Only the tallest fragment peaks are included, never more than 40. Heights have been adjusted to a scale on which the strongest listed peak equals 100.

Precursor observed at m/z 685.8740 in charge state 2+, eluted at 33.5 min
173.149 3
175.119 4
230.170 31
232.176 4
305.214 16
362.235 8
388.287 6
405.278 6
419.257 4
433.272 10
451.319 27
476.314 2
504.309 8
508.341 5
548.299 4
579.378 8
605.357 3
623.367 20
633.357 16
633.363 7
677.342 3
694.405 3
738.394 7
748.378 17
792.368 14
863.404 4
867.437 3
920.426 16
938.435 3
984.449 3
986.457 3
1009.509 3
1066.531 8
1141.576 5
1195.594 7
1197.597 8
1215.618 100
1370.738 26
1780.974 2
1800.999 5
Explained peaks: [(451.32, "y(1) +K(+304.21)"), (623.37, "y(3) +GD"), (738.39, "y(4) +D"), (867.44, "y(5) +E"), (1009.51, "y(7) +AA"), (362.24, "b(1) +(+304.21)-G"), (433.27, "b(2) +A"), (504.31, "b(3) +A"), (633.36, "b(4) +E"), (748.38, "b(5) +D"), (920.43, "b(7) +GD"), (605.36, "y(3)-H2O"), (405.28, "a(2)"), (476.31, "a(3)"), (1370.74, "parent"), (305.21, "intact tag")]
Call: (+304.21)-GAAEDGDK(+304.21) [firm, 98%]
Modifications: a TMTpro tag on the N-terminus and a TMTpro tag on K8
Chemical formula: C45[13C]14H97N11[15N]4O21
Calculated monoisotopic mass: 1369.7335 Da
Bond coverage: 6 of 7
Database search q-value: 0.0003
Protein: B-cell receptor-associated protein 31 (Bcap31, Q61335)
Position in protein: 160-167
Measured neutral mass: 1369.733 Da

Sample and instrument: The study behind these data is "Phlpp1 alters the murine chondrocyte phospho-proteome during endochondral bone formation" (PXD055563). The sample was sourced from Mus musculus. Experimental condition: material: chondrocytes; extract: total protein (unenriched); fraction: 04. Enzyme: trypsin. MS instrument: Orbitrap Fusion Lumos.